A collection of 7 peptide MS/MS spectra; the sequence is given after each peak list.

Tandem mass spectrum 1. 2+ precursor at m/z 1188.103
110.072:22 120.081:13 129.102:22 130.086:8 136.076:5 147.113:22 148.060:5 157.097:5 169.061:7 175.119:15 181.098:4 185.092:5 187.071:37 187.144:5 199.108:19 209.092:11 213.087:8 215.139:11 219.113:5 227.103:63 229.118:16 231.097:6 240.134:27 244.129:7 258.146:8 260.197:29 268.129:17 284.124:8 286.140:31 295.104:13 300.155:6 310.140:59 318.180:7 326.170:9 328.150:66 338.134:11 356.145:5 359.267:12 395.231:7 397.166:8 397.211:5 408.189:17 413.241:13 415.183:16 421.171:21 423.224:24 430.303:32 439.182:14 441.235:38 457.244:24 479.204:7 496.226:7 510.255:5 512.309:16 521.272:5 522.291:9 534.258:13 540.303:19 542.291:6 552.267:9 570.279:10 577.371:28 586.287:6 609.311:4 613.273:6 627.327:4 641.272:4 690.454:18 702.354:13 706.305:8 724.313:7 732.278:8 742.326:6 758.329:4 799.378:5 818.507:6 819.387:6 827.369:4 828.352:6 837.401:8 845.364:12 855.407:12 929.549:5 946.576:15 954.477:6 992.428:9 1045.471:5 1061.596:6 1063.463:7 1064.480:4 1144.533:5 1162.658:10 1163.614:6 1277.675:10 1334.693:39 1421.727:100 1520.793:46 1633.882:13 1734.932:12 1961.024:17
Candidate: EGVEPETLVSGDTDQQLFAVLK
Assignment confidence: 99%
Stretches of unproven order: E1-G2, P5-E6
Fragment assignments: F immonium at 120.081, y1-H2O at 129.102, y1-NH3 at 130.086, y1 at 147.113, internal GV at 157.097, b2-H2O at 169.061, b2 at 187.071, internal TL-CO at 187.144, internal EP-CO at 199.108, internal EP-H2O at 209.092, internal ET-H2O at 213.087, internal TL at 215.139, internal FA at 219.113, internal EP at 227.103, internal VE at 229.118, internal ET at 231.097, internal VSG at 244.129, a3 at 258.146, y2 at 260.197, b3-H2O at 268.129, b3 at 286.140, internal PET-H2O at 310.140, internal FAV at 318.180, internal VEP at 326.170, internal PET at 328.150, internal EPE-H2O at 338.134, internal EPE at 356.145, y3 at 359.267, b4 at 415.183, y4 at 430.303, internal PETL at 441.235, internal PETLV at 540.303, y5 at 577.371, b6 at 641.272, y6 at 690.454, b7-H2O at 724.313, b7 at 742.326, y7 at 818.507, b8-H2O at 837.401, b8 at 855.407, y8-NH3 at 929.549, y8 at 946.576, b9 at 954.477, y9 at 1061.596, y10 at 1162.658, y11 at 1277.675, y12 at 1334.693, y13 at 1421.727, y14 at 1520.793, y15 at 1633.882, y16 at 1734.932, y18 at 1961.024

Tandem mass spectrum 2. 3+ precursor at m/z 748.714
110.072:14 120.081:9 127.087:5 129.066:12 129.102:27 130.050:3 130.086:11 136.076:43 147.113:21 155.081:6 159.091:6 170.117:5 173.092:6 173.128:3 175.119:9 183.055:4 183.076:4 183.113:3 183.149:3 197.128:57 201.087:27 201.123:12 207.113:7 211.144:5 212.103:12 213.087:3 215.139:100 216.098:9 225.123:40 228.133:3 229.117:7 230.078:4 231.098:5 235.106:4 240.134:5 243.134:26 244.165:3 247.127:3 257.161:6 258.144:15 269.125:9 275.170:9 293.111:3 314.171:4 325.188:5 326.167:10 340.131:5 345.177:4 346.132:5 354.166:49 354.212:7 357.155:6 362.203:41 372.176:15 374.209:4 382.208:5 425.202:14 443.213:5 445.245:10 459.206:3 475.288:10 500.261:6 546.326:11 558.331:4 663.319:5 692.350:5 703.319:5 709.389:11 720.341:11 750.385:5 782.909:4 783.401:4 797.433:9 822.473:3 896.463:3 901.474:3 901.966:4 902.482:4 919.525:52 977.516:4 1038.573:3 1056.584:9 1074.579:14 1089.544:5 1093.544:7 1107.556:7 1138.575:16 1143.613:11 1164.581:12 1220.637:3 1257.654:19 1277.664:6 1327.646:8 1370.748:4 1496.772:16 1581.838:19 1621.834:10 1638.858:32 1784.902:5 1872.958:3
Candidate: EIEAYGPNLNSHPLYAISQK
Assignment confidence: 99%
Stretches of unproven order: E1-I2, P7-N8
Fragment assignments: H immonium at 110.072, internal GP-CO at 127.087, y1-H2O at 129.102, y1-NH3 at 130.086, Y immonium at 136.076, y1 at 147.113, internal GP at 155.081, y3-NH3^2 at 173.092, internal IS-CO at 173.128, internal EA-H2O at 183.076, internal IS-H2O at 183.113, internal PL-CO at 183.149, internal EA at 201.087, internal IS at 201.123, internal AY-CO at 207.113, internal PL at 211.144, internal PN at 212.103, a2 at 215.139, internal SQ at 216.098, b2-H2O at 225.123, internal NL at 228.133, internal AY at 235.106, b2 at 243.134, y2-H2O at 257.161, y2-NH3 at 258.144, internal GPN at 269.125, y2 at 275.170, internal IEA at 314.171, internal PNL at 325.188, y3-NH3 at 345.177, b3-H2O at 354.166, y3 at 362.203, b3 at 372.176, internal PLY at 374.209, internal GPNL at 382.208, b4-H2O at 425.202, b4 at 443.213, internal PLYA at 445.245, y4 at 475.288, y5 at 546.326, internal PLYAI at 558.331, internal PNLNSH at 663.319, b13-NH3^2 at 703.319, y6 at 709.389, y14-NH3^2 at 782.909, y7 at 822.473, y8 at 919.525, y9-H2O at 1038.573, y9 at 1056.584, y10 at 1143.613, y11 at 1257.654, y12 at 1370.748, y14 at 1581.838, y15-NH3 at 1621.834, y15 at 1638.858, y16-NH3 at 1784.902, y17 at 1872.958

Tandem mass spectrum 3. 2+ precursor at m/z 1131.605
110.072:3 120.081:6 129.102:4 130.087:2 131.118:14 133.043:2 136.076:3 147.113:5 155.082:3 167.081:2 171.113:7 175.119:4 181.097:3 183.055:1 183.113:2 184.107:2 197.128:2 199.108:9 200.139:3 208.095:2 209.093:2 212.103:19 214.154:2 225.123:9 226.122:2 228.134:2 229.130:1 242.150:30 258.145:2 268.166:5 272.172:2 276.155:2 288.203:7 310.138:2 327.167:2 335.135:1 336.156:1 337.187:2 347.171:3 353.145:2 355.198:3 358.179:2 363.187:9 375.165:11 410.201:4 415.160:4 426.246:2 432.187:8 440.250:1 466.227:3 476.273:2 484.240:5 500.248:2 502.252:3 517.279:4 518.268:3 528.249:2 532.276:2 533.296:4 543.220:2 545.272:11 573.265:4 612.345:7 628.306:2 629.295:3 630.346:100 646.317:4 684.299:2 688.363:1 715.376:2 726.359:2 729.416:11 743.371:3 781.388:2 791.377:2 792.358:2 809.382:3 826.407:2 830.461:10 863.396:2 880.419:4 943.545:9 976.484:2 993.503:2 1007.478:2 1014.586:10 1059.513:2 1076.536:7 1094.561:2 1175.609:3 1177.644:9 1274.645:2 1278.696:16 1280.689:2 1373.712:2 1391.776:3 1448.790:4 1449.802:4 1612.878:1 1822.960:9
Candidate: IQPTPNYGITYALTVPGLSEK
Assignment confidence: 99%
Stretches of unproven order: I1-Q2, P3-T4, P5-Y7
Fragment assignments: y1-H2O at 129.102, y1-NH3 at 130.087, Y immonium at 136.076, y1 at 147.113, internal PG at 155.082, internal GI at 171.113, internal PT-H2O at 181.097, internal PN-CO at 184.107, internal VP at 197.128, internal PT at 199.108, internal PN at 212.103, a2 at 214.154, b2-NH3 at 225.123, b2 at 242.150, y2-H2O at 258.145, internal PGL at 268.166, y2 at 276.155, internal QPT at 327.167, internal NYG at 335.135, internal TYA at 336.156, internal TVPG at 355.198, y3 at 363.187, internal PNY at 375.165, internal PTPN at 410.201, internal PNYG at 432.187, b4 at 440.250, y4 at 476.273, internal PGLSE at 484.240, y5 at 533.296, internal PNYGI at 545.272, internal PTPNY at 573.265, y6 at 630.346, internal PNYGIT at 646.317, y7 at 729.416, y8 at 830.461, y9 at 943.545, y10 at 1014.586, y11 at 1177.644, y12 at 1278.696, y13 at 1391.776, y14 at 1448.790, y14+i at 1449.802, y17 at 1822.960

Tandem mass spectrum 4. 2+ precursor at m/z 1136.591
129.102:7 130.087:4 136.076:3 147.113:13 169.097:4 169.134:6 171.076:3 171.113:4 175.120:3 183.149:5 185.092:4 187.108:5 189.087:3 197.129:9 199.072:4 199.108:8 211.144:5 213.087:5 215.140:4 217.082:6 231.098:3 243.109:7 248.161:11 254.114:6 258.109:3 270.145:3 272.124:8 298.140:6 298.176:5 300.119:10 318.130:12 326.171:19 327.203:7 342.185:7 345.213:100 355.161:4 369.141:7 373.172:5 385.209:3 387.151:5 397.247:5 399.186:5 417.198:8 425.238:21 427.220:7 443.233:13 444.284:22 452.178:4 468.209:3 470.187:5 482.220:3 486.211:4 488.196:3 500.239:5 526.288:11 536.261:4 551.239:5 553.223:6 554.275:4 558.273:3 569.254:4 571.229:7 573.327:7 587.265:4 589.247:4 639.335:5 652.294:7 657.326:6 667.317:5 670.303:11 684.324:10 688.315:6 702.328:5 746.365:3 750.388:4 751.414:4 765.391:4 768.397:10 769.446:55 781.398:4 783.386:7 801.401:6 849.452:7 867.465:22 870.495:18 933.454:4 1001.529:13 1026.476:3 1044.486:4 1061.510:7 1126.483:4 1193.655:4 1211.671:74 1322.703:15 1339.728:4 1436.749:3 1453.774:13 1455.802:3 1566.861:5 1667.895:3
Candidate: VSETSTTLNQPIMTPVEVPTK
Assignment confidence: 99%
Stretches of unproven order: V1-S2, E3-T4, S5-T6, P11-I12, P15-V16
Fragment assignments: y1-H2O at 129.102, y1-NH3 at 130.087, y1 at 147.113, b2-H2O at 169.097, internal PV-CO at 169.134, internal TS-H2O at 171.076, internal TP-CO at 171.113, internal PI-CO at 183.149, b2 at 187.108, internal TS at 189.087, internal PV at 197.129, internal SE-H2O at 199.072, internal TP at 199.108, internal PI at 211.144, internal ET-H2O at 213.087, internal TL at 215.140, internal SE at 217.082, internal ET at 231.098, internal NQ at 243.109, y2 at 248.161, b3-H2O at 298.140, internal TPV at 298.176, internal SET-H2O at 300.119, internal SET at 318.130, internal PVE at 326.171, y3-H2O at 327.203, internal PIM at 342.185, y3 at 345.213, b4-H2O at 399.186, b4 at 417.198, internal PVEV at 425.238, internal TPVE at 427.220, internal PIMT at 443.233, y4 at 444.284, y5 at 573.327, b6-H2O at 587.265, b7-H2O at 688.315, y7 at 769.446, b8-H2O at 801.401, y8 at 870.495, b9 at 933.454, y9 at 1001.529, b10-NH3 at 1044.486, b10 at 1061.510, y11-H2O at 1193.655, y11 at 1211.671, y12-NH3 at 1322.703, y12 at 1339.728, y13-NH3 at 1436.749, y13 at 1453.774, y14 at 1566.861, y15 at 1667.895

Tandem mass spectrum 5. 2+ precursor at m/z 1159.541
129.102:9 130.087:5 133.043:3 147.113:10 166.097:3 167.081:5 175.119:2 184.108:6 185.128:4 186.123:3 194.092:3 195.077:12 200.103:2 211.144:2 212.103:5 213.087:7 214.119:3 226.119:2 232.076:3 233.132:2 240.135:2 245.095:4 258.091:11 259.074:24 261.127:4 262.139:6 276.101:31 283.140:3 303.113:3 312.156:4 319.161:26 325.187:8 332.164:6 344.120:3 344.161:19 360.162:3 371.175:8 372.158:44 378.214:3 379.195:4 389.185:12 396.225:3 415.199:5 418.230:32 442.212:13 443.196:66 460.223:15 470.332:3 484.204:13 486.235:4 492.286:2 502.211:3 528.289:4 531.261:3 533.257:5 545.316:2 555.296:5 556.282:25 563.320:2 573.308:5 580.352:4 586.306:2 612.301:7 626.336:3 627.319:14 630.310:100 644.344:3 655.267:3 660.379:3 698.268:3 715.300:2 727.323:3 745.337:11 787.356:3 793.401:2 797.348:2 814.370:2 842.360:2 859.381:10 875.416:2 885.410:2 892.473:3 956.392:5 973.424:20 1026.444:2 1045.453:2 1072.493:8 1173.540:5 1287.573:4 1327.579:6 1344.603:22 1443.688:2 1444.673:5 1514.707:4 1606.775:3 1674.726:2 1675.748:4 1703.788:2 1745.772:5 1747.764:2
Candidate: QM[Oxidation]IALAC[Carbamidomethyl]AVGNTVNNDPDVGDK
Assignment confidence: 99%
Stretches of unproven order: Q1-M2
Fragment assignments: y1-H2O at 129.102, y1-NH3 at 130.087, C(cam) immonium at 133.043, y1 at 147.113, internal IA at 185.128, internal VN-CO at 186.123, b2-CH4SO at 212.103, internal DP at 213.087, internal VN at 214.119, internal AC[Carbamidomethyl] at 232.076, internal M[Oxidation]I-CO at 233.132, b2-H2O at 258.091, b2-NH3 at 259.074, internal M[Oxidation]I at 261.127, y2 at 262.139, b2 at 276.101, internal AC[Carbamidomethyl]A at 303.113, internal PDV at 312.156, y3 at 319.161, b3-CH4SO at 325.187, internal M[Oxidation]IA at 332.164, internal NND at 344.120, b3-H2O at 371.175, b3-NH3 at 372.158, b3 at 389.185, b4-CH4SO at 396.225, y4 at 418.230, b4-H2O at 442.212, b4-NH3 at 443.196, b4 at 460.223, internal PDVGD at 484.204, y5 at 533.257, a5 at 545.316, b5-H2O at 555.296, b5-NH3 at 556.282, b5 at 573.308, y6-H2O at 612.301, b6-H2O at 626.336, b6-NH3 at 627.319, y6 at 630.310, b6 at 644.344, y7-H2O at 727.323, y7 at 745.337, y8-NH3 at 842.360, y8 at 859.381, b8 at 875.416, y9-NH3 at 956.392, y9 at 973.424, y10 at 1072.493, y11 at 1173.540, y12 at 1287.573, y13-NH3 at 1327.579, y13 at 1344.603, y15 at 1514.707, y16 at 1674.726, y17 at 1745.772

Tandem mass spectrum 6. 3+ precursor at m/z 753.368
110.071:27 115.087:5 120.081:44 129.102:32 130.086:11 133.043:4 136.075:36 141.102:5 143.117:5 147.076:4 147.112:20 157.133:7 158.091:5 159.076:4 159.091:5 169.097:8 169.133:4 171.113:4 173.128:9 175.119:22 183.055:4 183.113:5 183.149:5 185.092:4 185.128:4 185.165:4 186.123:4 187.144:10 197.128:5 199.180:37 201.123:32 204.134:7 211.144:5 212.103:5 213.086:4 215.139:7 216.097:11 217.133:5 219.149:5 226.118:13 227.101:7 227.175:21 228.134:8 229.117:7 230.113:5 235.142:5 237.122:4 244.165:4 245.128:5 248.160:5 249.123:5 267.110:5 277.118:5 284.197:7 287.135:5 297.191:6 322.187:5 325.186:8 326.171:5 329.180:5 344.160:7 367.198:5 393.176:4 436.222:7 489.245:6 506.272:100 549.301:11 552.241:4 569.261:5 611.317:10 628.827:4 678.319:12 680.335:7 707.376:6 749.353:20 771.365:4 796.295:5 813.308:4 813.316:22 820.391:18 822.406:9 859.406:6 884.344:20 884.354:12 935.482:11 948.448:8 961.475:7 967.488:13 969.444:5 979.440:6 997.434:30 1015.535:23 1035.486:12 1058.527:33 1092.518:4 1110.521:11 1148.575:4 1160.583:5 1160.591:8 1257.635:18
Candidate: EHGDLNM[Oxidation]AILLSQAAGDPSFR
Assignment confidence: 99%
Stretches of unproven order: E1-H2, G3-L5, N6-M7, G16-D17, P18-S19
Fragment assignments: H immonium at 110.071, F immonium at 120.081, y1-NH3 at 158.091, y1 at 175.119, y4-NH3^2 at 245.128, b2 at 267.110, internal SQA at 287.135, y2 at 322.187, internal LSQ at 329.180, y4-NH3 at 489.245, y4 at 506.272, b5 at 552.241, y6 at 678.319, y7 at 749.353, b7-NH3 at 796.295, b7 at 813.316, y8 at 820.391, b8 at 884.354, y9 at 948.448, a9 at 969.444, b9-H2O at 979.440, b9 at 997.434, y10 at 1035.486, b10-H2O at 1092.518, b10 at 1110.521, y11 at 1148.575

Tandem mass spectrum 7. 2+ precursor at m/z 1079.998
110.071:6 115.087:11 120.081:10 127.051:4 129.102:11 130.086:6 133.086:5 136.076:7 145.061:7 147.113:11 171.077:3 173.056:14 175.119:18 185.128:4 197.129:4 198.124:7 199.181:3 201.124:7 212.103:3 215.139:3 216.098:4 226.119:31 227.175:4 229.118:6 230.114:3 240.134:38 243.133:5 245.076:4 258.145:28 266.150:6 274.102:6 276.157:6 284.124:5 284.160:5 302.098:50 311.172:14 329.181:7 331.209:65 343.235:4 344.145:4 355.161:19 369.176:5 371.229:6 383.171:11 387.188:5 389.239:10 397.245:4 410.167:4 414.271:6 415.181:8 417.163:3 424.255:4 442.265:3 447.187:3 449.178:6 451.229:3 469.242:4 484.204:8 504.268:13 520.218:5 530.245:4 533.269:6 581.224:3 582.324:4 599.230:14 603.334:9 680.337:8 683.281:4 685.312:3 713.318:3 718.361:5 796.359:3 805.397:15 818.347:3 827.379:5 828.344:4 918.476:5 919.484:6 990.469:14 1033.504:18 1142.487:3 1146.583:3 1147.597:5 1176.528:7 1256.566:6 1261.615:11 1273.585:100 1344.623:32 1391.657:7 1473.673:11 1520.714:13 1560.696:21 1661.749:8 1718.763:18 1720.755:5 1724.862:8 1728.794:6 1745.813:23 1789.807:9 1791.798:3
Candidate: DGELPQEEDIDLSDVDLEK
Assignment confidence: 99%
Stretches of unproven order: D1-G2, P5-E8
Fragment assignments: y1-H2O at 129.102, y1-NH3 at 130.086, a2 at 145.061, y1 at 147.113, b2 at 173.056, y2-H2O at 258.145, a3 at 274.102, y2 at 276.157, b3 at 302.098, internal DID at 344.145, internal PQE at 355.161, y3-H2O at 371.229, a4 at 387.188, y3 at 389.239, b4 at 415.181, internal SDVD at 417.163, internal PQEE at 484.204, y4 at 504.268, internal PQEED at 599.230, y5 at 603.334, y6 at 718.361, y7 at 805.397, y8 at 918.476, y9 at 1033.504, y10 at 1146.583, y11 at 1261.615

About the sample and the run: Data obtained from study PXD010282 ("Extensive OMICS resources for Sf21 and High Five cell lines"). The study's record names Spodoptera frugiperda and Trichoplusia ni. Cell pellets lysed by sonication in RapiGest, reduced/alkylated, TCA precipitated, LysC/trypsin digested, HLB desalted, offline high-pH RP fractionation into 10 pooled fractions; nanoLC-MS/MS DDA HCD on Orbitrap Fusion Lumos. Protein digestion was performed with trypsin. Multiply charged fragments may be listed at their singly charged m/z, since the data were charge-deconvoluted.